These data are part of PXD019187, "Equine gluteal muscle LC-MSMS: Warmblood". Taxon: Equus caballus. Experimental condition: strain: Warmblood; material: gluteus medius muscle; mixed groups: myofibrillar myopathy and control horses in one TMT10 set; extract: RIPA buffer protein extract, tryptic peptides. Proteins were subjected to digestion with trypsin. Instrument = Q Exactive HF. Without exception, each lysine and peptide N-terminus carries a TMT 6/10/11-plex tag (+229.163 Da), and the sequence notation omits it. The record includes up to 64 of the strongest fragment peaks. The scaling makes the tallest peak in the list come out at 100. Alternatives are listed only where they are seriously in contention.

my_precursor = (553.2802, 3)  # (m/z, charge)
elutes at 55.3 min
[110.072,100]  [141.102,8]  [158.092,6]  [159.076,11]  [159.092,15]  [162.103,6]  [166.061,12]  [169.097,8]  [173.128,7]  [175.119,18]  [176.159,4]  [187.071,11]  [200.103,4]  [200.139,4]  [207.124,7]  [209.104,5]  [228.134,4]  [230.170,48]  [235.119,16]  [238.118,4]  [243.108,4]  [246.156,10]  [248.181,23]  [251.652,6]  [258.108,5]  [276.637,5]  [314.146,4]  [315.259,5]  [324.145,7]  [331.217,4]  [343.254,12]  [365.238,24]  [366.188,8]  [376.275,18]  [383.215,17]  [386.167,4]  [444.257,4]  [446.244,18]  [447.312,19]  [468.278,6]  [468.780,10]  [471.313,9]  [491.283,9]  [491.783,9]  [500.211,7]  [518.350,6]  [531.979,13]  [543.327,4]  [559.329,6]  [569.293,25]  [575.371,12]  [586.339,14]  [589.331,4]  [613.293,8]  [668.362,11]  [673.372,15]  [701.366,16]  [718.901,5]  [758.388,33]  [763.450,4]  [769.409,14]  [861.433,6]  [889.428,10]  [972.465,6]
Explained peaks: 110.072 is H immonium | 158.092 is y1-17 | 159.092 is W immonium | 175.119 is y1 | 209.104 is int. HA | 230.170 is tag ion | 246.156 is y2 | 276.637 is y4-17^2+ | 315.259 is a1 | 324.145 is int. WH | 343.254 is b1 | 366.188 is y3-17 | 383.215 is y3 | 471.313 is b2 | 569.293 is y4 | 586.339 is b3 | 668.362 is y5 | 673.372 is a4 | 701.366 is b4 | 758.388 is b5 | 769.409 is y6 | 861.433 is a6 | 889.428 is b6 | 972.465 is b7-18
Putative IDs:
  LQDDGMTVWHAR, probability 99%
Modified residues: only the fixed ones | Molecular formula: C69[13C]4H113N20[15N]O21S | Calculated mass: 1656.8245 Da | Precursor error: -3.5 ppm | Matched intensity: 55% | Cleavages seen: 11 of 11 | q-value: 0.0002 | Species: Equus caballus | Measured neutral mass: 1656.819 Da | Order not fixed by the main ion series: none